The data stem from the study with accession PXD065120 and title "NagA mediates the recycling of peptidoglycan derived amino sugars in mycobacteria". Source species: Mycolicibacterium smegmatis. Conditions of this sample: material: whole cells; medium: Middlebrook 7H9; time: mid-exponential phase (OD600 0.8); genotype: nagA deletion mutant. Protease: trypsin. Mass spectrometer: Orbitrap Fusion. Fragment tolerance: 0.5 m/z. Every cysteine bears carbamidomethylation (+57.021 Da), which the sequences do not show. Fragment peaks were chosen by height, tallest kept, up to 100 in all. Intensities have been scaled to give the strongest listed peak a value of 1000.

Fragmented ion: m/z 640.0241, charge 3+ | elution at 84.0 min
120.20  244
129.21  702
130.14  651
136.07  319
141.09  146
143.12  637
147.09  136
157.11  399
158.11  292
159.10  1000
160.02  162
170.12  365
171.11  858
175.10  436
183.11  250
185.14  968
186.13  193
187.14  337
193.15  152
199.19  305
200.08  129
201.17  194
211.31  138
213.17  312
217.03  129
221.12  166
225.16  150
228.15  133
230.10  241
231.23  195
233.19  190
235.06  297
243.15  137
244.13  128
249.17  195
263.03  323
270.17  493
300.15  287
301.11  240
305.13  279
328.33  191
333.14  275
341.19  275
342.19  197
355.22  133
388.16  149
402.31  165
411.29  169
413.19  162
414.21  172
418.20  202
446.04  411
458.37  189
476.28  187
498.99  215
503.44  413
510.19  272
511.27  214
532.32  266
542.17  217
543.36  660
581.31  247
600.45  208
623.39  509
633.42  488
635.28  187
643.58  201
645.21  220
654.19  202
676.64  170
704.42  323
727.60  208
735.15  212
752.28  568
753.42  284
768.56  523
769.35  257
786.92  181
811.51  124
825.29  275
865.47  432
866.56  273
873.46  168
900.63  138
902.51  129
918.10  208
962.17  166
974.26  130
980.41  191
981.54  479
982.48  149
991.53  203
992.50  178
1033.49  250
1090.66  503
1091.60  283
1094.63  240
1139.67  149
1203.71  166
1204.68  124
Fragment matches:
171.11 → b2
129.21 → y1-H2O
143.12 → a2
752.28 → b16^2
768.56 → y15^2
1090.66 → y10
270.17 → b3
503.44 → y4
704.42 → y13^2
1091.60 → y10+i
825.29 → y16^2
1033.49 → y9
120.20 → F immonium
873.46 → y8
1203.71 → y11
147.09 → y1
1204.68 → y11+i
Possible sequences:
1) AVVIGAGFIGCEVAASLRK: 0.99
Formula: C85H144N24O24S; Mass error: -0.1 ppm; Intensity explained: 24%; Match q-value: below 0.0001; Protein: FAD-dependent pyridine nucleotide-disulfide oxidoreductase (MSMEI_1381, I7G5J6); Residues: 149-167; Species: Mycolicibacterium smegmatis; Observed mass: 1917.050 Da; Residues the ladder does not order: A1-V2, G5-A6, G7-F8, E12-A15, L17-R18